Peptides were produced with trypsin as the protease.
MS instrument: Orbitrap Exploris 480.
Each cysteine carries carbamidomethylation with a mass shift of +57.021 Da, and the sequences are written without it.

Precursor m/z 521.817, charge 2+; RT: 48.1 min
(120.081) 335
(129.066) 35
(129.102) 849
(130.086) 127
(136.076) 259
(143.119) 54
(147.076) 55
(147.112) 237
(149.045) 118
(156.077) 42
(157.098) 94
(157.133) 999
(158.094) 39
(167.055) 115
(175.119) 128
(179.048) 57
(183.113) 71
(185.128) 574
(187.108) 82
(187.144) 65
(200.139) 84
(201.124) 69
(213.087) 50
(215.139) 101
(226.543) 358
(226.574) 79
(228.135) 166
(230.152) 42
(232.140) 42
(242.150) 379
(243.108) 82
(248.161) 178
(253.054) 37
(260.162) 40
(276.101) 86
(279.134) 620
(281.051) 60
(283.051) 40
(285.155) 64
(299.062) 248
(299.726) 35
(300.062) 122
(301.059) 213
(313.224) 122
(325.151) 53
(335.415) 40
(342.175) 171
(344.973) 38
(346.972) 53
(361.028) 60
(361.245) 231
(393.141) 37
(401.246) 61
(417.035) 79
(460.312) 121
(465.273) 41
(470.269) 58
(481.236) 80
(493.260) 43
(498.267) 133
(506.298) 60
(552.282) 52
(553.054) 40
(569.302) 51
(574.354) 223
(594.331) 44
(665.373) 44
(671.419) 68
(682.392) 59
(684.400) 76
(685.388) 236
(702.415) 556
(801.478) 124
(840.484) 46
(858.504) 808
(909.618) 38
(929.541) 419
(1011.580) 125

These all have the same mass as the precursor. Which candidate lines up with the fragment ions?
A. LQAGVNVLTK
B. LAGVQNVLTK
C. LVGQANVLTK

The answer is LAGVQNVLTK, option B. b and y ions with a match: 11 for A, 14 for B and 8 for C.

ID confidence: 99%
Annotation: {"AG internal": 129.07, "y1-H2O": 129.10, "y1-NH3": 130.09, "y1": 147.11, "GV internal": 157.10, "a2": 157.13, "b2": 185.13, "LT-CO internal": 187.14, "VQ-CO internal": 200.14, "LT internal": 215.14, "VQ internal": 228.14, "y2-H2O": 230.15, "b3": 242.15, "QN internal": 243.11, "y2": 248.16, "GVQ internal": 285.16, "VQN internal": 342.18, "y3": 361.25, "y7²⁺": 401.25, "y4": 460.31, "y9²⁺": 465.27, "y5": 574.35, "b7": 682.39, "y6-H2O": 684.40, "y6-NH3": 685.39, "y6": 702.42, "y7": 801.48, "y8-H2O": 840.48, "y8": 858.50, "y9": 929.54}